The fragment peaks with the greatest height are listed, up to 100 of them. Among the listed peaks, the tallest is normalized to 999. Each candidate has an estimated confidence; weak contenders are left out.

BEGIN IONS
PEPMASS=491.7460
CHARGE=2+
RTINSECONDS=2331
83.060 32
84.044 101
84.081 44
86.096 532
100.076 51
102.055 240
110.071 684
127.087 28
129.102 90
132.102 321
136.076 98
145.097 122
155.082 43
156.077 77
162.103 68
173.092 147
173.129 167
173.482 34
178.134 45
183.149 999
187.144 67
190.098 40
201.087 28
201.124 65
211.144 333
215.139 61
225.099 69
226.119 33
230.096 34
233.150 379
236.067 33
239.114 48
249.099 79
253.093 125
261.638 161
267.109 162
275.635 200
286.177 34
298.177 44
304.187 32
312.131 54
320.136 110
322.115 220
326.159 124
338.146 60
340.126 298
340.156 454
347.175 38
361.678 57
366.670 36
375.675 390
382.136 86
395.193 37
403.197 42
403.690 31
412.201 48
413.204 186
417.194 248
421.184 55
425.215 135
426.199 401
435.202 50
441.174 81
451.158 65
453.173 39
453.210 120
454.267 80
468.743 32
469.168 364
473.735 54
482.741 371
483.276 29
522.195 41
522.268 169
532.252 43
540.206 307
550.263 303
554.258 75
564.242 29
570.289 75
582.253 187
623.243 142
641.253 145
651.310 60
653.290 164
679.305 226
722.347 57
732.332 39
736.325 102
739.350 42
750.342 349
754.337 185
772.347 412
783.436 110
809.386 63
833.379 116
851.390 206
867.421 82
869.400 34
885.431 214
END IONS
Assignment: PISDHEATL
Estimated probability: 50%
Runners-up: PLSDHEATL, 50%
The sequence fits with Ile and with Leu.
What each peak is under the best match:
132.102 y1
233.150 y2
304.187 y3
570.289 y5
772.347 y7
885.431 y8
211.144 b2
298.177 b3
413.204 b4
550.263 b5
275.635 b5++
679.305 b6
340.156 b6++
750.342 b7
375.675 b7++
851.390 b8
426.199 b8++
215.139 y2-H2O
286.177 y3-H2O
754.337 y7-H2O
867.421 y8-H2O
395.193 b4-H2O
532.252 b5-H2O
732.332 b7-H2O
366.670 b7-H2O++
833.379 b8-H2O
417.194 b8-H2O++
183.149 a2
522.268 a5
651.310 a6
722.347 a7
482.741 p-H2O++
145.097 int AT-CO
155.082 int AT-H2O
173.092 int AT
173.129 int IS-CO
201.087 int EA
201.124 int IS
225.099 int DH-CO
239.114 int HE-CO
249.099 int HE-H2O
253.093 int DH
267.109 int HE
320.136 int HEA-H2O
322.115 int SDH-H2O
338.146 int HEA
340.126 int SDH
382.136 int DHE
453.173 int DHEA
453.210 int ISDH
469.168 int SDHE
84.044 imm E-H2O
86.096 imm L/I
102.055 imm E
110.071 imm H

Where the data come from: Source species: Homo sapiens. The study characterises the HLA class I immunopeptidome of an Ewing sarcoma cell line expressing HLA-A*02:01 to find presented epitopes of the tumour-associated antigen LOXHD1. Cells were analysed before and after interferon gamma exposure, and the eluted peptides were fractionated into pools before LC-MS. Sample conditions: run type: fraction series; strain: SK-N-MC expressing HLA-A*02:01; material: cells; health: Ewing sarcoma; treatment: interferon gamma; dose: 100 IU/mL; time: 24 h; extract: HLA class I peptides (bb7.2 immunoprecipitation); fraction: 4. Protease digestion: not performed. The measurements used Orbitrap Fusion as the mass spectrometer and HCD for fragmentation.